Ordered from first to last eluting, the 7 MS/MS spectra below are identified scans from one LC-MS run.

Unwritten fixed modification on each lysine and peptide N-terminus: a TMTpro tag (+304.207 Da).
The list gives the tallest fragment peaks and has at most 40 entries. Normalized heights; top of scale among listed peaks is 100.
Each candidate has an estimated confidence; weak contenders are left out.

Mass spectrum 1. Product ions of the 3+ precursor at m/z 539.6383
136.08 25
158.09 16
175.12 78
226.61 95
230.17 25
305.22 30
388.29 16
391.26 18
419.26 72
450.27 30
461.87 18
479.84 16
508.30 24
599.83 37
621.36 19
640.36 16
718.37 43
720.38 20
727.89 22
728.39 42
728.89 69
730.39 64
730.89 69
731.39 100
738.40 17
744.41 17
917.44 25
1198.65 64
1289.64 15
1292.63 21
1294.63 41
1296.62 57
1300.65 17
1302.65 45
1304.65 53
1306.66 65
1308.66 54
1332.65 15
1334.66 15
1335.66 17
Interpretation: NPSDEKYR
ID confidence: 0.99
Theoretical neutral mass: 1615.8815 Da | From protein: Peptide-N(4)-(N-acetyl-beta-glucosaminyl)asparagine amidase (Ngly1, Q9JI78)
Ion assignments:
| m/z | ion |
|---|---|
| 136.08 | immonium Y |
| 158.09 | y1-NH3 |
| 175.12 | y1 |
| 305.22 | intact tag |
| 391.26 | a1 |
| 419.26 | b1 |
| 450.27 | y4^2+ |
| 599.83 | y7^2+ |
| 640.36 | b6^2+ |
| 718.37 | b4 |
| 1198.65 | y7 |

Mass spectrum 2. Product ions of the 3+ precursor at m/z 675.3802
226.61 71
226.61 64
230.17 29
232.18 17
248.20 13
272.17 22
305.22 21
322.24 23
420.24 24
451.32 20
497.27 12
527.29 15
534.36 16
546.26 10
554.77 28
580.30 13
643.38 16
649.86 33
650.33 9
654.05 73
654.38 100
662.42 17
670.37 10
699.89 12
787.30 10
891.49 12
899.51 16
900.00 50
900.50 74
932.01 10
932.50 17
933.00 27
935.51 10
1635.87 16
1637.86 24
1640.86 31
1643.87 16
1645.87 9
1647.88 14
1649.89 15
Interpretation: DTEKTDQM(+15.99)K
ID confidence: 0.90
Theoretical neutral mass: 2023.1077 Da | From protein: Protein flightless-1 homolog (Flii, Q9JJ28)
Ion assignments:
| m/z | ion |
|---|---|
| 305.22 | intact tag |
| 420.24 | b1 |
| 451.32 | y1 |
| 534.36 | y2-CH4SO |
| 649.86 | b6^2+ |
| 650.33 | b3 |
| 654.05 | parent-CH4SO^3+ |
| 654.38 | parent-CH4SO^3+ iso1 |
| 662.42 | y3-CH4SO |

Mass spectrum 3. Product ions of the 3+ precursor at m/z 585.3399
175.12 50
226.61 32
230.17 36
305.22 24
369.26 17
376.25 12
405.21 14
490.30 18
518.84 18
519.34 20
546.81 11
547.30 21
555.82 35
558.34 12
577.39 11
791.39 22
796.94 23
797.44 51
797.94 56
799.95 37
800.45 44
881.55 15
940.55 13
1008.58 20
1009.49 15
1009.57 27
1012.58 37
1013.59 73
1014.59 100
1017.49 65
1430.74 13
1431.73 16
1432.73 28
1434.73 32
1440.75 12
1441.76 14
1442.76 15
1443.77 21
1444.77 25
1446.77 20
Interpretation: KPEGSLETER
ID confidence: 0.90
Theoretical neutral mass: 1752.9867 Da | From protein: Paralemmin-3 (Palm3, A2TJV2)
Ion assignments:
| m/z | ion |
|---|---|
| 175.12 | y1 |
| 305.22 | intact tag |
| 369.26 | b1^2+ |
| 405.21 | y3 |
| 791.39 | y7 |
| 1017.49 | y9 |

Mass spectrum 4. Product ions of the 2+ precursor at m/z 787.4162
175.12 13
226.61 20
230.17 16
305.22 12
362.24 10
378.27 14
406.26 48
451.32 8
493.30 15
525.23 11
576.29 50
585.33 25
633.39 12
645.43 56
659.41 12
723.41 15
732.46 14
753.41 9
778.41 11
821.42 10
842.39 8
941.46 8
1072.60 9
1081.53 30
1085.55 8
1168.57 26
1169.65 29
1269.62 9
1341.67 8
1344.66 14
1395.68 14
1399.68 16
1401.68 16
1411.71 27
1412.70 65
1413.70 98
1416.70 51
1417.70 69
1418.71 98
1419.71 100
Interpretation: TSPYSSTGLGGSR
ID confidence: 0.90
Theoretical neutral mass: 1572.8068 Da | From protein: Phosphatase and actin regulator (Phactr2, Q91VK6)
Ion assignments:
| m/z | ion |
|---|---|
| 175.12 | y1 |
| 305.22 | intact tag |
| 378.27 | a1 |
| 406.26 | b1 |
| 493.30 | b2 |
| 753.41 | b4 |
| 778.41 | parent-H2O^2+ |
| 821.42 | y9 |
| 1081.53 | y11 |
| 1085.55 | b8 |
| 1168.57 | y12 |

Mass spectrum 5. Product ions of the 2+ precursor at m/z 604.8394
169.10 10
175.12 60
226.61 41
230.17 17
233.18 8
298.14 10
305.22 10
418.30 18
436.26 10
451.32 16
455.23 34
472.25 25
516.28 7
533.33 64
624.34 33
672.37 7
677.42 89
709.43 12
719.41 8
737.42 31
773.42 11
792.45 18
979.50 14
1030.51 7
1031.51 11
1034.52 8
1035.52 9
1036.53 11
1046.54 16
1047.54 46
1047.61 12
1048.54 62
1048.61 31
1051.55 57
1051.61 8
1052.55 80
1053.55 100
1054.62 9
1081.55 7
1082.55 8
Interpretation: MTSLPAER
ID confidence: 0.99
Theoretical neutral mass: 1207.6555 Da | From protein: Glycylpeptide N-tetradecanoyltransferase 1 (Nmt1, O70310)
Ion assignments:
| m/z | ion |
|---|---|
| 175.12 | y1 |
| 298.14 | PAE internal |
| 305.22 | intact tag |
| 436.26 | b1 |
| 455.23 | y4-NH3 |
| 472.25 | y4 |
| 624.34 | b3 |
| 672.37 | y6 |
| 709.43 | a4 |
| 719.41 | b4-H2O |
| 737.42 | b4 |
| 773.42 | y7 |

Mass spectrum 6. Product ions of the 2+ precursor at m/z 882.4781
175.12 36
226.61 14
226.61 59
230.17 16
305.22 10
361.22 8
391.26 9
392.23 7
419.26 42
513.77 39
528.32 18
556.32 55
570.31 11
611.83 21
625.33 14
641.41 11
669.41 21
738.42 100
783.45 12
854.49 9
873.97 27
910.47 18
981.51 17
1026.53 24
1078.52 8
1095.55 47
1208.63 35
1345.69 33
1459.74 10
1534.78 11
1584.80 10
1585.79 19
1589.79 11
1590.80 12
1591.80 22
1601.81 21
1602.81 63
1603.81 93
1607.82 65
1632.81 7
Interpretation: NHLNAGDITYSVR
ID confidence: 0.99
Theoretical neutral mass: 1762.9287 Da | From protein: Adhesion G protein-coupled receptor L3 (Adgrl3, Q80TS3)
Ion assignments:
| m/z | ion |
|---|---|
| 175.12 | y1 |
| 305.22 | intact tag |
| 361.22 | y3 |
| 391.26 | a1 |
| 419.26 | b1 |
| 513.77 | b7^2+ |
| 528.32 | a2 |
| 556.32 | b2 |
| 570.31 | b8^2+ |
| 611.83 | b9-H2O^2+ |
| 625.33 | y5 |
| 641.41 | a3 |
| 669.41 | b3 |
| 738.42 | y6 |
| 783.45 | b4 |
| 854.49 | b5 |
| 873.97 | parent-NH3^2+ |
| 910.47 | y8 |
| 981.51 | y9 |
| 1026.53 | b7 |
| 1078.52 | y10-NH3 |
| 1095.55 | y10 |
| 1208.63 | y11 |
| 1345.69 | y12 |

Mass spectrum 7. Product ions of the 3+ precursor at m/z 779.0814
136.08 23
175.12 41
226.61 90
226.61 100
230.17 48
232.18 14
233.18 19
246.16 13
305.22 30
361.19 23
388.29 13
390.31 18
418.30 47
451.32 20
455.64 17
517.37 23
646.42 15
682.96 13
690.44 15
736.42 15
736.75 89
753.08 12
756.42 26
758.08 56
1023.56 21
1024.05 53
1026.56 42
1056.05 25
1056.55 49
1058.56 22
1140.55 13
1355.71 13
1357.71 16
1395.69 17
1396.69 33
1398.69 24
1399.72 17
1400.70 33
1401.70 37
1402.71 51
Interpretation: IVEQAKEM(+15.99)TETM(+15.99)ER
ID confidence: 0.90
Theoretical neutral mass: 2334.2056 Da | From protein: Unconventional myosin-Va (Myo5a, Q99104)
Ion assignments:
| m/z | ion |
|---|---|
| 175.12 | y1 |
| 305.22 | intact tag |
| 390.31 | a1 |
| 418.30 | b1 |
| 517.37 | b2 |
| 646.42 | b3 |

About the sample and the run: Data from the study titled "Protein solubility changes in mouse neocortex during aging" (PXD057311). This sample is of Mus musculus origin. The study examines how protein solubility changes in mouse neocortex during aging, profiling the insoluble proteome (insolubilome) as a readout of proteostasis. Neocortex tissue fractions from mice of different ages were labelled with 18-plex TMT, pooled and fractionated, so every run contains all conditions. Protease for the digest: trypsin. Fragmentation: HCD; instrument: Orbitrap Exploris 480.